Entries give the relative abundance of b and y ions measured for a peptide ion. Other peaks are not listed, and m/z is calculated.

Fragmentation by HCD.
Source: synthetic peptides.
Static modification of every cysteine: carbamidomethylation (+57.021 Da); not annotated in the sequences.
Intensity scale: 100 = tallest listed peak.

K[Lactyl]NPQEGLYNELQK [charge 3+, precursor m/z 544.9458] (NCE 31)
* [147.113]=63 "y1"
* [259.153]=12 "y4^2"
* [270.642]=1 "b4^2"
* [275.171]=26 "y2"
* [315.166]=53 "b2"
* [316.174]=12 "y5^2"
* [335.164]=19 "b5^2"
* [363.674]=17 "b6^2"
* [388.255]=17 "y3"
* [397.706]=12 "y6^2"
* [420.217]=2 "b7^2"
* [517.298]=17 "y4"
* [540.278]=19 "b4"
* [611.309]=1 "y10^2"
* [623.291]=9 "b10^2"
* [631.341]=74 "y5"
* [669.320]=10 "b5"
* [726.342]=47 "b6"
* [794.404]=100 "y6"
* [839.426]=19 "b7"
* [907.488]=10 "y7"
* [964.510]=9 "y8"
* [1002.489]=1 "b8"
* [1093.552]=3 "y9"
* [1116.532]=1 "b9"
* [1245.575]=3 "b10"

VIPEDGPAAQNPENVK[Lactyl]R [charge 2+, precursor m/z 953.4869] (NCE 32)
* [175.119]=22 "y1"
* [213.160]=10 "b2"
* [375.235]=16 "y2"
* [439.255]=1 "b4"
* [474.303]=5 "y3"
* [564.294]=1 "y9^2"
* [588.346]=7 "y4"
* [648.339]=6 "y11^2"
* [676.849]=2 "y12^2"
* [717.389]=4 "y5"
* [734.363]=1 "y13^2"
* [798.884]=2 "y14^2"
* [814.442]=57 "y6"
* [847.411]=100 "y15^2"
* [850.430]=2 "b9"
* [903.953]=4 "y16^2"
* [928.485]=33 "y7"
* [978.489]=3 "b10"
* [1056.543]=28 "y8"
* [1127.580]=20 "y9"
* [1198.617]=5 "y10"
* [1295.670]=12 "y11"
* [1352.692]=17 "y12"
* [1467.719]=11 "y13"
* [1596.761]=2 "y14"
* [1693.814]=4 "y15"

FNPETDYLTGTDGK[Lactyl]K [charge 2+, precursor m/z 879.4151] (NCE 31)
* [147.113]=17 "y1"
* [262.119]=62 "b2"
* [347.229]=12 "y2"
* [389.701]=1 "y7^2"
* [404.250]=42 "y3"
* [488.214]=3 "b4"
* [519.277]=18 "y4"
* [589.262]=1 "b5"
* [620.325]=15 "y5"
* [677.346]=77 "y6"
* [700.333]=2 "y12^2"
* [704.289]=3 "b6"
* [748.859]=100 "y13^2"
* [778.394]=91 "y7"
* [805.881]=1 "y14^2"
* [867.352]=4 "b7"
* [891.478]=49 "y8"
* [980.436]=2 "b8"
* [1054.542]=31 "y9"
* [1169.568]=29 "y10"
* [1270.616]=54 "y11"
* [1399.659]=21 "y12"
* [1496.712]=48 "y13"
* [1610.754]=1 "y14"

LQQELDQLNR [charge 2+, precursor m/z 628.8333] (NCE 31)
* [175.119]=22 "y1"
* [242.150]=91 "b2"
* [289.162]=22 "y2"
* [323.169]=1 "y5^2"
* [370.208]=14 "b3"
* [402.246]=27 "y3"
* [499.251]=24 "b4"
* [508.262]=2 "y8^2"
* [530.305]=34 "y4"
* [645.331]=65 "y5"
* [758.416]=49 "y6"
* [887.458]=39 "y7"
* [1015.517]=100 "y8"
* [1143.575]=3 "y9"

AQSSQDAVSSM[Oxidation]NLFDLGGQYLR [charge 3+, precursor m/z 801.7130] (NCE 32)
* [175.119]=32 "y1"
* [200.103]=38 "b2"
* [287.135]=9 "b3"
* [288.203]=9 "y2"
* [374.167]=4 "b4"
* [403.730]=1 "y7^2"
* [451.266]=8 "y3"
* [502.226]=9 "b5"
* [534.777]=4 "y9^2"
* [579.325]=7 "y4"
* [617.253]=11 "b6"
* [636.346]=18 "y5"
* [688.290]=6 "b7"
* [693.368]=100 "y6"
* [787.358]=21 "b8"
* [806.452]=56 "y7"
* [808.891]=2 "y14^2"
* [874.390]=2 "b9"
* [921.479]=53 "y8"
* [951.457]=1 "y17^2"
* [961.422]=1 "b10"
* [1068.547]=87 "y9"
* [1102.518]=2 "y20^2"
* [1108.458]=2 "b11"
* [1181.631]=4 "y10"
* [1222.500]=8 "b12"
* [1295.674]=5 "y11"
* [1335.584]=1 "b13"
* [1442.710]=1 "y12"
* [1529.742]=1 "y13"
* [1597.680]=1 "b15"
* [1715.842]=1 "y15"

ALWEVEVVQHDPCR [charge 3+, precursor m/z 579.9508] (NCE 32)
* [175.119]=31 "y1"
* [185.128]=45 "b2"
* [274.118]=1 "y4^2"
* [335.150]=1 "y2"
* [342.648]=7 "y5^2"
* [371.208]=8 "b3"
* [406.677]=3 "y6^2"
* [432.202]=100 "y3"
* [456.211]=11 "y7^2"
* [500.250]=4 "b4"
* [505.745]=8 "y8^2"
* [547.229]=21 "y4"
* [570.267]=32 "y9^2"
* [596.311]=2 "b10^2"
* [599.319]=2 "b5"
* [619.801]=44 "y10^2"
* [653.825]=1 "b11^2"
* [684.322]=75 "y11^2"
* [777.362]=33 "y12^2"
* [782.367]=1 "b13^2"
* [812.347]=30 "y6"
* [833.904]=1 "y13^2"
* [911.415]=26 "y7"
* [1010.484]=17 "y8"
* [1139.526]=17 "y9"
* [1238.595]=4 "y10"
* [1306.643]=1 "b11"
* [1367.637]=2 "y11"

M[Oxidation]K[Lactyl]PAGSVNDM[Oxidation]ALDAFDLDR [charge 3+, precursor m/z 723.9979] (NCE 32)
* [175.119]=41 "y1"
* [290.146]=5 "y2"
* [348.159]=34 "b2"
* [380.189]=5 "b7^2"
* [403.230]=25 "y3"
* [437.210]=16 "b8^2"
* [494.724]=28 "b9^2"
* [516.249]=11 "b4"
* [518.257]=16 "y4"
* [518.259]=16 "y9^2"
* [568.242]=15 "b10^2"
* [573.270]=16 "b5"
* [603.760]=7 "b11^2"
* [660.302]=33 "b6"
* [665.325]=39 "y5"
* [736.362]=57 "y6"
* [753.334]=8 "b14^2"
* [759.371]=28 "b7"
* [851.389]=100 "y7"
* [863.391]=4 "y16^2"
* [873.413]=4 "b8"
* [884.382]=2 "b16^2"
* [911.917]=2 "y17^2"
* [964.473]=43 "y8"
* [988.440]=24 "b9"
* [998.437]=1 "b18^2"
* [1035.510]=43 "y9"
* [1182.546]=3 "y10"
* [1297.573]=3 "y11"
* [1411.616]=2 "y12"

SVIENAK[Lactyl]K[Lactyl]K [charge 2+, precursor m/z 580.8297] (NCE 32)
* [147.113]=19 "y1"
* [187.108]=88 "b2"
* [300.192]=15 "b3"
* [347.229]=33 "y2"
* [366.716]=4 "y5^2"
* [429.234]=2 "b4"
* [487.779]=16 "y7^2"
* [537.314]=1 "y8^2"
* [543.277]=1 "b5"
* [547.345]=23 "y3"
* [614.314]=3 "b6"
* [618.382]=23 "y4"
* [732.425]=55 "y5"
* [814.430]=1 "b7"
* [861.468]=100 "y6"
* [974.552]=67 "y7"
* [1014.547]=1 "b8"
* [1073.620]=1 "y8"

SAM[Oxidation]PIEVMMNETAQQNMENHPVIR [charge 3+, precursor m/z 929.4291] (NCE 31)
* [159.076]=34 "b2"
* [175.119]=79 "y1"
* [288.203]=22 "y2"
* [306.112]=47 "b3"
* [311.195]=3 "y5^2"
* [387.271]=9 "y3"
* [403.165]=3 "b4"
* [484.324]=100 "y4"
* [498.258]=14 "y8^2"
* [555.280]=8 "y9^2"
* [621.383]=20 "y5"
* [645.291]=16 "b6"
* [718.857]=2 "y12^2"
* [735.426]=20 "y6"
* [769.381]=12 "y13^2"
* [833.902]=2 "y14^2"
* [864.469]=11 "y7"
* [890.923]=9 "y15^2"
* [956.444]=4 "y16^2"
* [995.509]=13 "y8"
* [1021.964]=16 "y17^2"
* [1071.498]=30 "y18^2"
* [1109.552]=27 "y9"
* [1136.019]=26 "y19^2"
* [1192.561]=5 "y20^2"
* [1237.611]=14 "y10"
* [1241.088]=41 "y21^2"
* [1250.042]=2 "b22^2"
* [1365.669]=14 "y11"
* [1436.706]=8 "y12"
* [1537.754]=11 "y13"
* [1780.839]=2 "y15"
* [1911.880]=5 "y16"

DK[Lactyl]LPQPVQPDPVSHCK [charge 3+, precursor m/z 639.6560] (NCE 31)
* [147.113]=6 "y1"
* [316.150]=100 "b2"
* [327.676]=4 "b5^2"
* [376.203]=5 "b6^2"
* [425.737]=1 "b7^2"
* [429.234]=49 "b3"
* [526.287]=15 "b4"
* [595.806]=1 "b10^2"
* [630.303]=9 "y5"
* [654.346]=19 "b5"
* [737.383]=1 "b13^2"
* [744.867]=3 "y13^2"
* [751.398]=2 "b6"
* [850.467]=3 "b7"
* [885.928]=1 "b15^2"
* [978.525]=3 "b8"

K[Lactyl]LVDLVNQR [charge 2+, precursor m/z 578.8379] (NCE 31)
* [175.119]=19 "y1"
* [303.178]=3 "y2"
* [314.207]=39 "b2"
* [413.276]=21 "b3"
* [417.220]=20 "y3"
* [516.289]=21 "y4"
* [528.303]=12 "b4"
* [629.373]=35 "y5"
* [641.387]=1 "b5"
* [744.400]=59 "y6"
* [843.468]=100 "y7"
* [956.552]=17 "y8"